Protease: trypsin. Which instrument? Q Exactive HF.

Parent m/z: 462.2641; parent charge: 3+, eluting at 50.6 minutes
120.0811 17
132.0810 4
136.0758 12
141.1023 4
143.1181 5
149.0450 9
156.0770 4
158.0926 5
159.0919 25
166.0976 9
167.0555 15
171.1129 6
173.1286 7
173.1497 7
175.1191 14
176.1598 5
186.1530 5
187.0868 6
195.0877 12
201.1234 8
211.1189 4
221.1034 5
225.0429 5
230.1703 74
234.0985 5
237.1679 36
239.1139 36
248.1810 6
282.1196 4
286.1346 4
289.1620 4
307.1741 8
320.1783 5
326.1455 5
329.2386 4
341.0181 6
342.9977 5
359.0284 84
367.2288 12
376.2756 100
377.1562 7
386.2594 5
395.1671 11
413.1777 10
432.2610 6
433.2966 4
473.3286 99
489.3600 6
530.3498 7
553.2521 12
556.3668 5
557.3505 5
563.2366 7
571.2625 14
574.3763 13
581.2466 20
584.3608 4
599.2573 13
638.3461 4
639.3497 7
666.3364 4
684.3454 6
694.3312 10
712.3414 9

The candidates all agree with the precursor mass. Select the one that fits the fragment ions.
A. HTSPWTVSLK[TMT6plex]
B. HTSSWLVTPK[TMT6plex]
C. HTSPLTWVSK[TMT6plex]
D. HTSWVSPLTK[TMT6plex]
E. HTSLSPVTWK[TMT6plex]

Answer: B (HTSSWLVTPK[TMT6plex]).

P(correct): 99%
Ions assigned:
159.09,imm W
173.13,internal VT-CO
201.12,internal VT
211.12,a2
221.10,b2-H2O
230.17,tag ion
237.17,y2++
239.11,b2
326.15,b3
376.28,y1
395.17,b4-H2O
413.18,b4
473.33,y2
556.37,y3-H2O
557.35,y3-NH3
571.26,a5
574.38,y3
581.25,b5-H2O
599.26,b5
684.35,a6
694.33,b6-H2O
712.34,b6